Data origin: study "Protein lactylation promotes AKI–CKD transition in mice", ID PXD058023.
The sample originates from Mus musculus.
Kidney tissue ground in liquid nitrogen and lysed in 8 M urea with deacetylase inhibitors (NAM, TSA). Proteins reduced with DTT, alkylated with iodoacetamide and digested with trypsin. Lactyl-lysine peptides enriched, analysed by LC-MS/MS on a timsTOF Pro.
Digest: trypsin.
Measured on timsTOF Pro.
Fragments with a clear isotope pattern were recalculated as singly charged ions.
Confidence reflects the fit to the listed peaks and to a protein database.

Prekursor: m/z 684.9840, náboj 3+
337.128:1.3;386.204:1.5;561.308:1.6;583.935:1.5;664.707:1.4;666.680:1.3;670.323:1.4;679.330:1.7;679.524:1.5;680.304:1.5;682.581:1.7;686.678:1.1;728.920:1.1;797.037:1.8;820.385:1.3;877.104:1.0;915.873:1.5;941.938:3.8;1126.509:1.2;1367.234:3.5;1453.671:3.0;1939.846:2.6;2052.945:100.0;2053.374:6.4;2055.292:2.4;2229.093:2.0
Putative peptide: IGDQWDK[+86.0368]QHDLGHMMR
Confidence: 30%
Other candidates: none of these (70%)
Neutral mass: 2051.930 Da
Ions assigned:
820.385 y12^2
941.938 y14^2
1453.671 y11
1939.846 y15
2052.945 precursor